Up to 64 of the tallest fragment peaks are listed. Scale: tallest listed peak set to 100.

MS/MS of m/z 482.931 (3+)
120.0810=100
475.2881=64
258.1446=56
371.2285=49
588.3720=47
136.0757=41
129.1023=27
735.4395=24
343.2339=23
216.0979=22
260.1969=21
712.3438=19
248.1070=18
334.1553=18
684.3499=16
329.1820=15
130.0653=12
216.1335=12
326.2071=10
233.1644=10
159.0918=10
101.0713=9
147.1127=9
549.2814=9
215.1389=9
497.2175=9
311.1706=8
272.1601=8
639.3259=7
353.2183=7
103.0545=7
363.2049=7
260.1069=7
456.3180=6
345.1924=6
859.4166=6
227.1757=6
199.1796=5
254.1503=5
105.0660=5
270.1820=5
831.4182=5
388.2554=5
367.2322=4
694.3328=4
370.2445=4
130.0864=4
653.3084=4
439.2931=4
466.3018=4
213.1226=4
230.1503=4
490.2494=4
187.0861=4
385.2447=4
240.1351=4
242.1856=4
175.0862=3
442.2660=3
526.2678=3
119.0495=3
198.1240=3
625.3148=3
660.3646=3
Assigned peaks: 101.0713 -> imm. Q, 120.0810 -> imm. F, 129.1023 -> y1-H2O+, 130.0864 -> y1-NH3+, 136.0757 -> imm. Y, 147.1127 -> y1+, 159.0918 -> imm. W, 198.1240 -> b2-H2O+, 216.0979 -> int SQ, 216.1335 -> b2+, 242.1856 -> y2-H2O+, 260.1969 -> y2+, 311.1706 -> int ISQ-H2O, 329.1820 -> int ISQ, 334.1553 -> int FW, 345.1924 -> b3-H2O+, 363.2049 -> b3+, 370.2445 -> y3-H2O+, 371.2285 -> y3-NH3+, 388.2554 -> y3+, 442.2660 -> int ISQL, 475.2881 -> y4+, 497.2175 -> int FWY, 549.2814 -> b4+, 588.3720 -> y5+, 625.3148 -> int KFWY, 684.3499 -> a5+, 694.3328 -> b5-H2O+, 712.3438 -> b5+, 735.4395 -> y6+, 831.4182 -> a6+, 859.4166 -> b6+
Possible identities: {"SKFWYFISQLK": "99%"}
Mods: none; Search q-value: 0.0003; Protein's organism: Nematostella vectensis; Stretches of unproven order: S1-K2

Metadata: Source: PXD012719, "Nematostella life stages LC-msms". This one is from Nematostella vectensis. The peptides come from proteins digested with trypsin. What were the spectra measured on? Q Exactive. Charge deconvolution was applied to those fragments whose charge was readable.